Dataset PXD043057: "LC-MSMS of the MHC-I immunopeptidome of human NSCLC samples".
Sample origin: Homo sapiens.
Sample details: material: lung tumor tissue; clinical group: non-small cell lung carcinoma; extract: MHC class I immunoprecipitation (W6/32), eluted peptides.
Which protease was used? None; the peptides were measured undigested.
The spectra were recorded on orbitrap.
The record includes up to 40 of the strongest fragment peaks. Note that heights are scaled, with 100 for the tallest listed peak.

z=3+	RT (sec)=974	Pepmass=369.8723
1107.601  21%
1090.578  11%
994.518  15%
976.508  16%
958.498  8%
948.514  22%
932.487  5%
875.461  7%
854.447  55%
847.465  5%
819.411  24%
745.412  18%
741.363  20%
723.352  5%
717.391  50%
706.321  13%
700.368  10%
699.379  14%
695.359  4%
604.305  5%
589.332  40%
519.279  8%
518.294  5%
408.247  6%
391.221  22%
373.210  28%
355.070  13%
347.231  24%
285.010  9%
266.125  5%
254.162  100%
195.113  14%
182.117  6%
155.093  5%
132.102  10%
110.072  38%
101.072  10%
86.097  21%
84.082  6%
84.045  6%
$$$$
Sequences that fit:
  RPHQARETL | 0.99
Formula: C46H78N18O14 | Theoretical neutral mass: 1106.5945 Da | Error: +0.5 ppm | Backbone bonds with an ion: 6 of 8 | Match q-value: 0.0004 | Source protein: Mediator of RNA polymerase II transcription subunit 7 (MED7, O43513) | Organism: Homo sapiens | Observed mass: 1106.595 Da | Residues the ladder does not order: R1-P2, R6-E7
Interpreted peaks: 84.05 -> Imm-E-H2O, 86.10 -> Imm-L/I, 101.07 -> Imm-Q, 110.07 -> Imm-H, 132.10 -> y1, 254.16 -> b2, 266.13 -> internal HQ, 373.21 -> b3-H2O, 391.22 -> b3, 518.29 -> y4, 519.28 -> b4, 589.33 -> y5, 699.38 -> y6-H2O, 700.37 -> y6-NH3, 717.39 -> y6, 847.47 -> a7, 854.45 -> y7, 875.46 -> b7, 948.51 -> a8, 958.50 -> b8-H2O, 976.51 -> b8, 1107.60 -> p